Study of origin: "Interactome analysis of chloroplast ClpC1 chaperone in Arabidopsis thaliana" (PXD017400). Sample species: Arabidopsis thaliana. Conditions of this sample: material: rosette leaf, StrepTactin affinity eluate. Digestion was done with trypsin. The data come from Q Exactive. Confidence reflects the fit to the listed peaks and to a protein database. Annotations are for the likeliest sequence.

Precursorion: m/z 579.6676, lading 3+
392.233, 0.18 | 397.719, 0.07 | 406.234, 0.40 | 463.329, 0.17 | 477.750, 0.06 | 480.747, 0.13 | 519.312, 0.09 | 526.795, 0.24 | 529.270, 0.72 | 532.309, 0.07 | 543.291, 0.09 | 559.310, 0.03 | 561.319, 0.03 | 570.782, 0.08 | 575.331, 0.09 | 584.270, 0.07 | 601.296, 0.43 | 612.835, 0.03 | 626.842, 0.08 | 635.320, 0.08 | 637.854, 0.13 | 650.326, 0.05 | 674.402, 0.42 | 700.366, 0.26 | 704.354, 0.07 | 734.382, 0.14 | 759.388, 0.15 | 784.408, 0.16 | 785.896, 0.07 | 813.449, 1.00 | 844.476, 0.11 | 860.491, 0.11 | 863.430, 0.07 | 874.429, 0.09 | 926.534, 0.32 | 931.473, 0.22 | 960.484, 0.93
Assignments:
y5 601.296
y6 +V 700.366
y7 +L 813.449
y8 +I 926.534
y11++ +PNH 637.854
b6 674.402
b7++ +H 406.234
y5-NH3 584.270
b7-NH3++ 397.719
internal PNHIL 575.331
Rank 1: HVIIPNHILVPEAER
Certainty: 90%
Mods: none; Monoisotopic mass: 1735.9733 Da; Precursor mass error: +4.4 ppm; Bonds covered: 6 of 14; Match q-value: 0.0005; Observed mass: 1735.981 Da; Stretches of unproven order: H1-I4, P5-N6, P11-R15